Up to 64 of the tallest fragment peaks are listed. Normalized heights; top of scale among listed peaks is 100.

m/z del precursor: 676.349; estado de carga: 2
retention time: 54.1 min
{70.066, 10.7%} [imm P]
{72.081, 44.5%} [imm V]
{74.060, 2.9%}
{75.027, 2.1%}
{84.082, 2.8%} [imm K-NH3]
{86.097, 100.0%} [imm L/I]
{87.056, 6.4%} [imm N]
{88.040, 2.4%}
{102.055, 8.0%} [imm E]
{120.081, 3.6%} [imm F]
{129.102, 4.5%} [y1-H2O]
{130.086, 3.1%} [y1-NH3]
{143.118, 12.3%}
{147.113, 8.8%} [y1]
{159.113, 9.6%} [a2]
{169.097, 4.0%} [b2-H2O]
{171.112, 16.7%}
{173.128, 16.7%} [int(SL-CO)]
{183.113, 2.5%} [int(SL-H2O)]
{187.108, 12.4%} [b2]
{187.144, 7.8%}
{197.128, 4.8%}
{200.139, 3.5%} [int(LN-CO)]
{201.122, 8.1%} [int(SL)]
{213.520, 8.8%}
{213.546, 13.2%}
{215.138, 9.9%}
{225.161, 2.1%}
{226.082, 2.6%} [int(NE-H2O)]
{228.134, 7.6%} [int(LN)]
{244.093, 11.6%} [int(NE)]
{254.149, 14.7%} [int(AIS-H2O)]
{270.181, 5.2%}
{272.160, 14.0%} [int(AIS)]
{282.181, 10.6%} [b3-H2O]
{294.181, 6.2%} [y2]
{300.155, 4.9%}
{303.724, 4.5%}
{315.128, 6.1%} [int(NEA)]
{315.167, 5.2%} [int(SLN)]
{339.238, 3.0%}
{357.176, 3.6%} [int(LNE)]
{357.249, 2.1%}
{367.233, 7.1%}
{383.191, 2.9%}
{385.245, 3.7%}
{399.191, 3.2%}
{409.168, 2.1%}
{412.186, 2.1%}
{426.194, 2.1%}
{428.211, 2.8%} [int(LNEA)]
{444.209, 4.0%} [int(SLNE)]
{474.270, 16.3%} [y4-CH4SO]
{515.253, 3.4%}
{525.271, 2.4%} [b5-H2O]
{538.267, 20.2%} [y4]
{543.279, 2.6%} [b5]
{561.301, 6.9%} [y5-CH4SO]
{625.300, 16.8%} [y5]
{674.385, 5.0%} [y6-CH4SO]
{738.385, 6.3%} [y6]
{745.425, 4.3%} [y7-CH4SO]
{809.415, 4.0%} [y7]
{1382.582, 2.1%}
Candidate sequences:
1. VSLNEAISPM[Oxidation]FK, confident
Theoretical neutral mass: 1350.6853 Da; Matched intensity: 76%; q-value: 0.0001; From protein: Ribose-phosphate pyrophosphokinase (prsA, A0A3F3HGJ3); Organism: Fructobacillus tropaeoli; Neutral mass: 1350.683 Da

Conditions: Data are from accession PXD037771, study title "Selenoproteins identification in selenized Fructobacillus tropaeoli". The sample was sourced from Fructobacillus tropaeoli. Cleavage enzyme: trypsin. Precursors were fragmented using HCD; instrument: Q Exactive HF.